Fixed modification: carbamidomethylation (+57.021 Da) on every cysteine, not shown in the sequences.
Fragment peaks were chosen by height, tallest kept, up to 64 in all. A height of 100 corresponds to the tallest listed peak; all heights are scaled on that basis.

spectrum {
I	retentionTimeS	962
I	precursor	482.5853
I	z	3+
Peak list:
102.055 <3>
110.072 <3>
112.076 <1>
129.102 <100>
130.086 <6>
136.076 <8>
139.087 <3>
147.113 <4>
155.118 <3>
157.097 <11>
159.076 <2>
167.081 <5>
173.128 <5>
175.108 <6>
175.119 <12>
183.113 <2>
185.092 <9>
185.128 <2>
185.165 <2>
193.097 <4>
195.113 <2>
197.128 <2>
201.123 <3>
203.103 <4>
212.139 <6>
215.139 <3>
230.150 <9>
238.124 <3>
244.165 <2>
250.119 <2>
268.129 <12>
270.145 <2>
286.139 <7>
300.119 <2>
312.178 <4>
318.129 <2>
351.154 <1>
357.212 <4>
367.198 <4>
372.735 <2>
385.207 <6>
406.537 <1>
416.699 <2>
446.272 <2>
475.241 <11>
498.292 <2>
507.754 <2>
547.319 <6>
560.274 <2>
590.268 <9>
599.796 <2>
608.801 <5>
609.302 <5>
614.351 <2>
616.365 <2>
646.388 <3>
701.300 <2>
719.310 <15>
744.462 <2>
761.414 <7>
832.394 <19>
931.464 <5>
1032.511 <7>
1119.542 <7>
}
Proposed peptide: TKPSTVLEDYHR [0.99]
Mods: none
Calculated mass: 1444.7310 Da
Intensity explained: 44%
Cleavages seen: 10 of 11
Protein's organism: Acetivibrio thermocellus
Stretches of unproven order: T1-K2
What each peak is: 102.055 -> immonium E | 110.072 -> immonium H | 136.076 -> immonium Y | 175.119 -> y1 | 212.139 -> b2-H2O | 230.150 -> b2 | 238.124 -> y3++ | 268.129 -> int. PST-H2O | 286.139 -> int. PST | 312.178 -> y2 | 351.154 -> y5-H2O++ | 385.207 -> int. PSTV | 416.699 -> y6++ | 475.241 -> y3 | 498.292 -> int. PSTVL | 507.754 -> y8-H2O++ | 560.274 -> y9++ | 590.268 -> y4 | 599.796 -> y10-H2O++ | 608.801 -> y10++ | 609.302 -> y10++ M+1 | 614.351 -> b6 | 701.300 -> y5-H2O | 719.310 -> y5 | 832.394 -> y6 | 931.464 -> y7 | 1032.511 -> y8 | 1119.542 -> y9

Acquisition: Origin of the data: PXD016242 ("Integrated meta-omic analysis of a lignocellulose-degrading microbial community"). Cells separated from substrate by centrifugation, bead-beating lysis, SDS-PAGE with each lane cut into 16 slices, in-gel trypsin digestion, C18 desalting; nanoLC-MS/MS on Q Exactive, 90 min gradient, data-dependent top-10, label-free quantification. The sample: organism: SEM1b microbial consortium (Ruminiclostridium thermocellum, Coprothermobacter proteolyticus, Methanothermobacter thermautotrophicus and others); material: cells from culture; medium: spruce cellulose medium; time: 23 h. The protein sample was treated with trypsin for digestion. Note that the data were acquired on Q Exactive with HCD fragmentation.